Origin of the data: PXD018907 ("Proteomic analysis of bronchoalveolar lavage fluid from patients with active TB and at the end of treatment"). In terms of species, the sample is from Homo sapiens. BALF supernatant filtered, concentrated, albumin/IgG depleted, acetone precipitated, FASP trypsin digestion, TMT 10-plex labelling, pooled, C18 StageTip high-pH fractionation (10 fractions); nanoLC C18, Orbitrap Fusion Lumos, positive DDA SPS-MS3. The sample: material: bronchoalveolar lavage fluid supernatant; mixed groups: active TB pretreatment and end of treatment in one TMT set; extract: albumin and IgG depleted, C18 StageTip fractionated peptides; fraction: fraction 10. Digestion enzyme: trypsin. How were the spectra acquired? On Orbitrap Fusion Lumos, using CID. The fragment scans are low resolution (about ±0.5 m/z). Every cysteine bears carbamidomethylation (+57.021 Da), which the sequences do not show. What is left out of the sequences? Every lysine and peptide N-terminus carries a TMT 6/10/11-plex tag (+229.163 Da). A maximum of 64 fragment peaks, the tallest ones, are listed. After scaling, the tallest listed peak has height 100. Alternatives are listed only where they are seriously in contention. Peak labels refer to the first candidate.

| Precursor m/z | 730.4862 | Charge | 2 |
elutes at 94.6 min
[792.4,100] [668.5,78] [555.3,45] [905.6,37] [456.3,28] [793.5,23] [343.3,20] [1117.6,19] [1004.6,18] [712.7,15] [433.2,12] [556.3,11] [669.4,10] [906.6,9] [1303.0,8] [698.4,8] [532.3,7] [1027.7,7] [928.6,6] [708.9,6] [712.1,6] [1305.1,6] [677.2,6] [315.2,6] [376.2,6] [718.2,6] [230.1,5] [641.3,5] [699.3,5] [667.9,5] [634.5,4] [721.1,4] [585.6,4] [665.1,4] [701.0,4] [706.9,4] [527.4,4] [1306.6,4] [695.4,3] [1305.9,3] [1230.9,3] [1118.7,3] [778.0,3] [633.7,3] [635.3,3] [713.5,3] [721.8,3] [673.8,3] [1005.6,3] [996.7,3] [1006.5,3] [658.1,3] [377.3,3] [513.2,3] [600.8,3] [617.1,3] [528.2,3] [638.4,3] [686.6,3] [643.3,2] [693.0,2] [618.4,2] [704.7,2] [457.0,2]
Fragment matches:
- 376.2: y1 +K
- 433.2: y2 +G
- 532.3: y3 +V
- 695.4: y4 +Y
- 792.4: y5 +P
- 905.6: y6 +L
- 1004.6: y7 +V
- 1117.6: y8 +L
- 343.3: b1 +I
- 456.3: b2 +L
- 555.3: b3 +V
- 668.5: b4 +L
- 928.6: b6 +PY
- 1027.7: b7 +V
- 315.2: a1
- 527.4: a3
- 556.3: b3 isotope
- 669.4: b4 isotope
- 793.5: y5 isotope
- 906.6: y6 isotope
- 1005.6: y7 isotope
- 1118.7: y8 isotope
Match: ILVLPYVGK - 99%
Modifications: only the fixed ones
Formula: C66[13C]8H124N12[15N]2O15
Error: -0.1 ppm
Explained intensity: 72%
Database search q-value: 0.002
From protein: Serpin B6 (SERPINB6, P35237)
Taxon: Homo sapiens
Observed mass: 1458.958 Da
Specificity: one end was not made by the enzyme